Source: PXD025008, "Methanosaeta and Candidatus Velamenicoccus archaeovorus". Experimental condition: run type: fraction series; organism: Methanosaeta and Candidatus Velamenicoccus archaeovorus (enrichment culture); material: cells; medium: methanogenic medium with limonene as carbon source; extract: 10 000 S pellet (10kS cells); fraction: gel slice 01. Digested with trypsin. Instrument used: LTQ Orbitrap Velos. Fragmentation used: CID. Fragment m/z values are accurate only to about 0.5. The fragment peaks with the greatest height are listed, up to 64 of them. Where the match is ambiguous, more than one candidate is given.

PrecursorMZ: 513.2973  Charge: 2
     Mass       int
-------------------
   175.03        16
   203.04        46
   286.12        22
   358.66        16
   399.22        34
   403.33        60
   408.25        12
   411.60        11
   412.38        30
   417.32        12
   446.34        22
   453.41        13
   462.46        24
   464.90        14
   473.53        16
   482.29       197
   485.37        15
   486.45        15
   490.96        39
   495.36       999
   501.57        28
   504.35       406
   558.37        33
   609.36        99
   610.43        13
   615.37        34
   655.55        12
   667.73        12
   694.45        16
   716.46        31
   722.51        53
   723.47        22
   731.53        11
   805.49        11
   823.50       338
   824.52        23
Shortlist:
- TTTLYSVLK - 99%
Mods: none
Formula: C47H80N10O15
Intensity explained: 42%
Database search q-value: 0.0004
Order not shown by the fragments: S6-K9
Peak identities:
- b2, 203.04
- b3-H2O, 286.12
- b4-H2O, 399.22
- y7-H2O 2+, 403.33
- y7 2+, 412.38
- y4, 446.34
- parent-H2O 2+, 504.35
- y5, 609.36
- y5 isotope, 610.43
- y6, 722.51
- y6 isotope, 723.47
- y7, 823.50
- y7 isotope, 824.52